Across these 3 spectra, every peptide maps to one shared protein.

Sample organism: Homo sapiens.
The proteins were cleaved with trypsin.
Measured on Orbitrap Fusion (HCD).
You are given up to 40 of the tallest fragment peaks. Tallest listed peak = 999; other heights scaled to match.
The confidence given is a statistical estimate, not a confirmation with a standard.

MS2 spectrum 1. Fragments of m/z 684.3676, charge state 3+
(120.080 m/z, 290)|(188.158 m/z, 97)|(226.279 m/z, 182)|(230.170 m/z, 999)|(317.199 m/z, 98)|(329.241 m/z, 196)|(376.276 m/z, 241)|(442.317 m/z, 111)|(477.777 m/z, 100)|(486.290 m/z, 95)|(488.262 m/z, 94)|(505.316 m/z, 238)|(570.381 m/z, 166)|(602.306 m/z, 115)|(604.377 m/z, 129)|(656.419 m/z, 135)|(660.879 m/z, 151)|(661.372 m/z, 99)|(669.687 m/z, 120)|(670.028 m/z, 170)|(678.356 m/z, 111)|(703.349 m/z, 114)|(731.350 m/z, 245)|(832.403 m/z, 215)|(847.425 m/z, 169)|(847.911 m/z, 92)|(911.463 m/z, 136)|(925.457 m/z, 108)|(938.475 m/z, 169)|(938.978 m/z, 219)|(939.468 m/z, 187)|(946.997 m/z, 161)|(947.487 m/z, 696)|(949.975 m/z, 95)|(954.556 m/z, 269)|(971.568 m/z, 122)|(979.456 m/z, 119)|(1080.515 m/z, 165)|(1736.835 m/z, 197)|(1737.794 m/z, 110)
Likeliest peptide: [+229.1629]-SGNNETFTPNRVEK[+229.1629] (confidence 0.99)
What each peak is: 120.080 is imm(F), 230.170 is cleaved tag, 317.199 is b1, 376.276 is y1, 477.777 is y6-NH3²⁺, 486.290 is y6²⁺, 488.262 is b3, 505.316 is y2, 602.306 is b4, 604.377 is y3, 660.879 is y9²⁺, 678.356 is parent-H2O³⁺, 703.349 is a5, 731.350 is b5, 832.403 is b6, 954.556 is y6-NH3, 971.568 is y6, 979.456 is b7, 1080.515 is b8

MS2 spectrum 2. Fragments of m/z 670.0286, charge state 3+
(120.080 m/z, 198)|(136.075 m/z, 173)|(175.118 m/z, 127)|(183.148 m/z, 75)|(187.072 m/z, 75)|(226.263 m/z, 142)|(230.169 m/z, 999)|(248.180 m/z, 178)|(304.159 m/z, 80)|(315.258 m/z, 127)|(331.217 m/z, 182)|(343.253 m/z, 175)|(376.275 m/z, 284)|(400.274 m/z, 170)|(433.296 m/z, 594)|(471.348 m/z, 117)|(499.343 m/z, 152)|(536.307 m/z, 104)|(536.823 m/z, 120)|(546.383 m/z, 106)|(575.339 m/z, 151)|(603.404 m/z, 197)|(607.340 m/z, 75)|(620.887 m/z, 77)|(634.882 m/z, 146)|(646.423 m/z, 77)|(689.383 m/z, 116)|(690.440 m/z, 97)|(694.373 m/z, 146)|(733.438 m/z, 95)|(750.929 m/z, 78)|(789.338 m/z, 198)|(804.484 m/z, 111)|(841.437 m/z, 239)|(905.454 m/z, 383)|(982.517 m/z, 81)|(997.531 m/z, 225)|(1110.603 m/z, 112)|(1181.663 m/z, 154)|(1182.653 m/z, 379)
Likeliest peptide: [+229.1629]-TPFNTDLGENSGIGK[+229.1629] (confidence 0.99)
What each peak is: 120.080 is imm(F), 230.169 is cleaved tag, 331.217 is b1, 376.275 is y1, 400.274 is a2, 433.296 is y2, 546.383 is y3, 575.339 is b3, 603.404 is y4, 689.383 is b4, 690.440 is y5, 804.484 is y6, 905.454 is b6

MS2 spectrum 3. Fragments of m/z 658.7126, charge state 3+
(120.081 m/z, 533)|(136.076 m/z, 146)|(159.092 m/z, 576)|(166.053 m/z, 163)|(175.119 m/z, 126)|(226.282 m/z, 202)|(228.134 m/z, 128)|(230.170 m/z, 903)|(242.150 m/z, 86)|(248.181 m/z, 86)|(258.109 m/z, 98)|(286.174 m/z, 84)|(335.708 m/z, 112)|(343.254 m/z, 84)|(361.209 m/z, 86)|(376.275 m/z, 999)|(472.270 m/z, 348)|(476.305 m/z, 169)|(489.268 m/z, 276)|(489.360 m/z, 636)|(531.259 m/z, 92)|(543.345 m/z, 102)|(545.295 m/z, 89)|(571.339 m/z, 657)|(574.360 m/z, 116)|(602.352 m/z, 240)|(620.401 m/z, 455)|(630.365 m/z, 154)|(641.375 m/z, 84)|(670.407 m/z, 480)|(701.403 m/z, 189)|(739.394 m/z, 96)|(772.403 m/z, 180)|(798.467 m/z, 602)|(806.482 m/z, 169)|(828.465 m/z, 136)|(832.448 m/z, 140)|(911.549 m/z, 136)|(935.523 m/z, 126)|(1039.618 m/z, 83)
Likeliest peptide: [+229.1629]-NQVVQLQEWMIK[+229.1629] (confidence 0.99)
What each peak is: 159.092 is imm(W), 228.134 is QV internal, 230.170 is cleaved tag, 242.150 is QL internal, 258.109 is QE internal, 376.275 is y1, 472.270 is b2, 489.360 is y2, 543.345 is a3, 571.339 is b3, 620.401 is y3, 670.407 is b4, 798.467 is b5, 806.482 is y4, 911.549 is b6, 935.523 is y5, 1039.618 is b7

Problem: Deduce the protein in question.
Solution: Mis18-binding protein 1 (MIS18BP1, Q6P0N0).

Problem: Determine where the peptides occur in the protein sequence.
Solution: SGNNETFTPNRVEK (142-155), NQVVQLQEWMIK (380-391), TPFNTDLGENSGIGK (1094-1108).

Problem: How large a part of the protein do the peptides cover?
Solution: The coverage comes to 41 of 1132 residues, or 4%.